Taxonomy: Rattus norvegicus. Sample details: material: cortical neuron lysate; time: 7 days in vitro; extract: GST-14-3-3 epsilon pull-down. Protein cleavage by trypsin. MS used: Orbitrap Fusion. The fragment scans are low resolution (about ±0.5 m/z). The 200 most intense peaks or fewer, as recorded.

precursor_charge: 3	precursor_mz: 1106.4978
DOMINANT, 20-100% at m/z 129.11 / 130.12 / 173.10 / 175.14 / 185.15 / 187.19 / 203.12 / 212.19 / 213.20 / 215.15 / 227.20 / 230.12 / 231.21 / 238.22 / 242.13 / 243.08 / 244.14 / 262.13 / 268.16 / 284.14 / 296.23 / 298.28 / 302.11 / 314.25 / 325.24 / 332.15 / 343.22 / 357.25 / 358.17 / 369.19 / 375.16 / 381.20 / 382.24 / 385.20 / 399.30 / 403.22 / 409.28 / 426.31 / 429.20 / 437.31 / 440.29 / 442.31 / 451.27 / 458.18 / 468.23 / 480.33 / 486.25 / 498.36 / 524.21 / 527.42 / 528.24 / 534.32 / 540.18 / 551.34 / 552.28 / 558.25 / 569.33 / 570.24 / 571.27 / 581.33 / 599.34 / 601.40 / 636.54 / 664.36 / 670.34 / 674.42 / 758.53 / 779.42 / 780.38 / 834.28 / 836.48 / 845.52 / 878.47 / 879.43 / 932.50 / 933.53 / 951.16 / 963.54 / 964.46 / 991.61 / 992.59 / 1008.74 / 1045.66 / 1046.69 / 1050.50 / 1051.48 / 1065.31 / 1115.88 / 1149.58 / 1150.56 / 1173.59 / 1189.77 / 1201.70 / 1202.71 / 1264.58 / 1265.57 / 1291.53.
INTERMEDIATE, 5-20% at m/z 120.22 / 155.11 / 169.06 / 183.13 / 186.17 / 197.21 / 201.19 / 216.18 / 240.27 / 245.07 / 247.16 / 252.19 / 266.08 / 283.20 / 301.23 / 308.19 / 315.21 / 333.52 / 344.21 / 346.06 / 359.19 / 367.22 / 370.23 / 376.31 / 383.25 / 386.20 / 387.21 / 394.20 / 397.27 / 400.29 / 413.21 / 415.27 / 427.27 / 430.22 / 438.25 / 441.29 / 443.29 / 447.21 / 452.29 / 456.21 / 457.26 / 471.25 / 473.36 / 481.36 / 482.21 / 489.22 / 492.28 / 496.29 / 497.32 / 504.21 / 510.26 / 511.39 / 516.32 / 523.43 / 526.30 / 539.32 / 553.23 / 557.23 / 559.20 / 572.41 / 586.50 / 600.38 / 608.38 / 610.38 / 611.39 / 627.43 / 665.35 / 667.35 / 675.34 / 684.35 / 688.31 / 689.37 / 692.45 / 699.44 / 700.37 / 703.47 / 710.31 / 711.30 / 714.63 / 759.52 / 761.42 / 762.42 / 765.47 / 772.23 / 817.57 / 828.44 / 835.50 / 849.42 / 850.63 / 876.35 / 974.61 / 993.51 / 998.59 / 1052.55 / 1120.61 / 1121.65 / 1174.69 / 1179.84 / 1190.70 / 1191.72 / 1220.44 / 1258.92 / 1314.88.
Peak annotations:
* 175.14 = y1 +R
* 262.13 = y2 +S
* 399.30 = y3 +H
* 527.42 = y4 +Q
* 674.42 = y5 +F
* 834.28 = y6 +C[Carbamidomethyl]
* 963.54 = y7 +E
* 1050.50 = y8 +S
* 1149.58 = y9 +V
* 1264.58 = y10 +D
* 203.12 = b2 +TT
* 332.15 = b3 +E
* 403.22 = b4 +A
* 504.21 = b5 +T
* 510.26 = y4-NH3
* 185.15 = b2-H2O
* 385.20 = b4-H2O
* 486.25 = b5-H2O
* 599.34 = b6-H2O
* 828.44 = b8-H2O
* 758.53 = b14-H2O^2
* 400.29 = y3 M+1
* 675.34 = y5 M+1
* 1051.48 = y8 M+1
* 1150.56 = y9 M+1
* 1265.57 = y10 M+1
Best candidate: TTEATLQTIQDMVTIEDYDVSEC[Carbamidomethyl]FQHSR [0.99]
Chemical formula: C139H217N37O53S2
Calculated mass: 3316.4864 Da
Mass error: -4.5 ppm
Intensity explained: 20%
Bond coverage: 14 of 27
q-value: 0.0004
Protein: SLIT-ROBO Rho GTPase-activating protein 1 (Srgap1, F1M287)
Species: Rattus norvegicus
Neutral mass: 3316.472 Da
Stretches of unproven order: L6-Y18